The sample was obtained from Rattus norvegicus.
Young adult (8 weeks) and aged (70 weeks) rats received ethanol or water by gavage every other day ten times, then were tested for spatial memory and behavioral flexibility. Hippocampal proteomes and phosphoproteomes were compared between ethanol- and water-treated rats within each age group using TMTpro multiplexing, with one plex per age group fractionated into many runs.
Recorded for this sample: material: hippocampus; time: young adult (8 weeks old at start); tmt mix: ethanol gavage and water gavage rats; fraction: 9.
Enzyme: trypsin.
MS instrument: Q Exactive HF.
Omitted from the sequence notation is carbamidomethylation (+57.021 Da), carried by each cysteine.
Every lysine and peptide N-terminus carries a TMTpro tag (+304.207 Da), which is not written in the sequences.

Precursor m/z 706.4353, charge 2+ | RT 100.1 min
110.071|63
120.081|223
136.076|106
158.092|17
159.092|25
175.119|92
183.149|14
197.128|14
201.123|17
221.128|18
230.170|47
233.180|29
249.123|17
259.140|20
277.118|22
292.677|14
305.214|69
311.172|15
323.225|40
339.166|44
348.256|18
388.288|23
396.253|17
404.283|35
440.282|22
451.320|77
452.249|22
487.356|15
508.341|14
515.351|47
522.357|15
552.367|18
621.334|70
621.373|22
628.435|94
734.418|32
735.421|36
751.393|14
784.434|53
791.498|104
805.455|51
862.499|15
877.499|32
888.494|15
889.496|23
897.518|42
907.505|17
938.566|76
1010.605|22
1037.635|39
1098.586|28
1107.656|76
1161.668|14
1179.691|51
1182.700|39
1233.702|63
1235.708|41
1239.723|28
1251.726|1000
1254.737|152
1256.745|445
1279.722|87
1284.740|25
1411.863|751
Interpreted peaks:
y1 +R: 175.119
y5: 621.373
y6 +Y: 784.434
y7 +I: 897.518
y8 +L: 1010.605
b2 +PL: 515.351
b3 +I: 628.435
b4 +Y: 791.498
b5 +F: 938.566
b6 +V: 1037.635
y1-NH3: 158.092
y2-NH3: 259.140
a2: 487.356
p: 1411.863
imm(F): 120.081
imm(Y): 136.076
intact tag: 305.214
Sequences that fit:
1. PLIYFVVTR 99%
PTMs: only the fixed ones
Theoretical neutral mass: 1410.8560 Da
Precursor mass error: +0.1 ppm
Explained intensity: 37%
Bond coverage: 7 of 8
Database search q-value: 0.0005
Specificity: one end was not made by the enzyme